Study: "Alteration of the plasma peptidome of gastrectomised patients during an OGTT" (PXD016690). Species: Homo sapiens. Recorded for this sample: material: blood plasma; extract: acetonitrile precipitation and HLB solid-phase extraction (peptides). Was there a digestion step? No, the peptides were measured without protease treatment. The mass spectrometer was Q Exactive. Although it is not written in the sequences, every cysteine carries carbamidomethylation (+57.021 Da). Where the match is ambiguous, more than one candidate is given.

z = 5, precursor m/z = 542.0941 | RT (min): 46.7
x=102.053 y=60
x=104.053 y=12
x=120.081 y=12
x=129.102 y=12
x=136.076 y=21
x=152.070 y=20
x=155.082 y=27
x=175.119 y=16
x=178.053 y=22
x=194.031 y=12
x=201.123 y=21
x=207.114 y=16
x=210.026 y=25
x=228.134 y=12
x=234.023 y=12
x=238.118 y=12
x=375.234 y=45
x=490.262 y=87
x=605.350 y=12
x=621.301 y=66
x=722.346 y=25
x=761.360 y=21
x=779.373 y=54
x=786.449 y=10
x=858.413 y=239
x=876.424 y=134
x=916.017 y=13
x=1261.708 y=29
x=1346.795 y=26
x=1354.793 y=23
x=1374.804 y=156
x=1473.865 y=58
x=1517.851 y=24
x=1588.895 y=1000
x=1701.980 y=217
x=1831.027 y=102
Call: AYGRKYVPRAVLVDLEPGTMDSIR (0.99)
Modified residues: none
Monoisotopic mass: 2705.4323 Da
Mass error: +0.7 ppm
Matched intensity: 89%
Protein: Tubulin beta-1 chain (TUBB1, Q9H4B7)
Species: Homo sapiens
Measured neutral mass: 2705.434 Da
Residues the ladder does not order: A1-V11, S22-I23
Annotated peaks: 1588.895 is b14 | 858.413 is y8-H2O | 1701.980 is b15 | 1374.804 is b12 | 876.424 is y8 | 1831.027 is b16 | 490.262 is y4 | 621.301 is y5 | 1473.865 is b13 | 779.373 is y7 | 375.234 is y3 | 1261.708 is b11 | 155.082 is internal PG | 722.346 is y6 | 136.076 is Imm-Y | 761.360 is y7-H2O | 201.123 is internal SI | 207.114 is a2 | 175.119 is y1 | 916.017 is b16^2+ | 104.053 is Imm-M | 786.449 is b14-NH3^2+